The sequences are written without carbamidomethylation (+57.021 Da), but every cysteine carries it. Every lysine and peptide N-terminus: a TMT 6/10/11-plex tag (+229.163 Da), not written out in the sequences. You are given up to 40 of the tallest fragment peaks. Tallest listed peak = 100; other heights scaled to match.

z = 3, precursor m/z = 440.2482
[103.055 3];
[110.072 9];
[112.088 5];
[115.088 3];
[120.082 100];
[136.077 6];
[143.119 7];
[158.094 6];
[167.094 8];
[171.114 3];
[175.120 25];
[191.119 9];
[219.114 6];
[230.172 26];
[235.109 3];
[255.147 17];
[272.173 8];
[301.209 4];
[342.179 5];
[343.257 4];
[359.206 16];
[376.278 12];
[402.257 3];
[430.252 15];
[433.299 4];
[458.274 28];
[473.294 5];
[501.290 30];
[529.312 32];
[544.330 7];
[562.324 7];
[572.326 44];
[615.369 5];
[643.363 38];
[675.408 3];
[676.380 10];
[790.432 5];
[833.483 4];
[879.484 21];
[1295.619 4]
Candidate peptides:
* AEAAAFAVSPR [0.99]
Modified residues: only the fixed ones
Theoretical neutral mass: 1317.7244 Da
Share of listed intensity explained: 83%
Backbone bonds with an ion: 10 of 10
Protein: Metalloprotease PmbA (pmbA, Q0K887)
Taxon: Cupriavidus necator
Precursor neutral mass: 1317.723 Da
Explained peaks: 175.120 [y1 +R], 272.173 [y2 +P], 359.206 [y3 +S], 458.274 [y4 +V], 529.312 [y5 +A], 676.380 [y6 +F], 301.209 [b1 +A], 430.252 [b2 +E], 501.290 [b3 +A], 572.326 [b4 +A], 643.363 [b5 +A], 790.432 [b6 +F], 158.094 [y1-NH3], 255.147 [y2-NH3], 342.179 [y3-NH3], 402.257 [a2], 473.294 [a3], 544.330 [a4], 615.369 [a5], 143.119 [int(AV-CO)], 171.114 [int(AV)], 191.119 [int(AF-CO)], 219.114 [int(AF)], 112.088 [imm(R-NH3)], 120.082 [imm(F)], 230.172 [tag ion]

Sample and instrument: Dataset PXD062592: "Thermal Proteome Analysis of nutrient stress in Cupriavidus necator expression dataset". The sample material stems from Cupriavidus necator H16. Sample details: strain: H16; material: cells. Proteolysis was carried out with trypsin. What were the spectra measured on? Q Exactive. Charge deconvolution was applied to those fragments whose charge was readable.